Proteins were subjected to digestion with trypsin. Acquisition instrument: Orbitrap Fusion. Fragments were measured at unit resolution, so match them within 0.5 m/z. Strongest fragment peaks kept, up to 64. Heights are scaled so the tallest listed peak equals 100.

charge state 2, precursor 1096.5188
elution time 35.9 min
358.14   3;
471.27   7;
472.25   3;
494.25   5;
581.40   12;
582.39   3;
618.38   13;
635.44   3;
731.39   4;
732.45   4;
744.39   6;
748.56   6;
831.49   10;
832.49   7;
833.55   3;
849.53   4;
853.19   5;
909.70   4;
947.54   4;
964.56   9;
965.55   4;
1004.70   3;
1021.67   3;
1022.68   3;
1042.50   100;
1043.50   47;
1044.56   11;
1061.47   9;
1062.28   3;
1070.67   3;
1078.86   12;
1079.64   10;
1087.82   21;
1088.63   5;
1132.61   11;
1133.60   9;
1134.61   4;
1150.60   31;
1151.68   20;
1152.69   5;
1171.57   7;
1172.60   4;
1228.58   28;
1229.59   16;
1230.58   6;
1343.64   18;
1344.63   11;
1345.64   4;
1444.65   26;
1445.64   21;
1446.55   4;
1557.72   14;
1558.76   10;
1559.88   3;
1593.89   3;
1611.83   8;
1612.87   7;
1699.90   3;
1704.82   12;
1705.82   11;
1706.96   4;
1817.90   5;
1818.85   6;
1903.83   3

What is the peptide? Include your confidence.
QFVIFLTDGEPNSYSGFDR (prob. 99%)

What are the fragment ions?
b(3)-NH3 = 358.14; b(4)-NH3 = 471.27; b(4)-NH3 M+1 = 472.25; y(4) = 494.25; y(5) = 581.40; y(5) M+1 = 582.39; b(5)-NH3 = 618.38; b(5) = 635.44; b(6)-NH3 = 731.39; y(6) = 744.39; b(6) = 748.56; b(7)-H2O or y(7) = 831.49; b(7) = 849.53; y(16)++ = 909.70; b(8)-NH3 = 947.54; b(8) = 964.56; b(8) M+1 = 965.55; b(9)-NH3 = 1004.70; b(9) = 1021.67; y(9) = 1042.50; y(9) M+1 = 1043.50; prec-H2O++ = 1087.82; b(10)-H2O = 1132.61; b(10) = 1150.60; b(10) M+1 = 1151.68; y(10) = 1171.57; y(10) M+1 = 1172.60; y(11) = 1228.58; y(11) M+1 = 1229.59; y(12) = 1343.64; y(12) M+1 = 1344.63; y(13) = 1444.65; y(13) M+1 = 1445.64; y(14) = 1557.72; y(14) M+1 = 1558.76; b(14)-H2O = 1593.89; b(14) = 1611.83; b(14) M+1 = 1612.87; y(15) = 1704.82; y(15) M+1 = 1705.82; y(16) = 1817.90; y(16) M+1 = 1818.85

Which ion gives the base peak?
The ion at m/z 1042.50 is y(9), corresponding to the last 9 residues (PNSYSGFDR), charge 1+.

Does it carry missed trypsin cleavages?
Missed cleavages: none.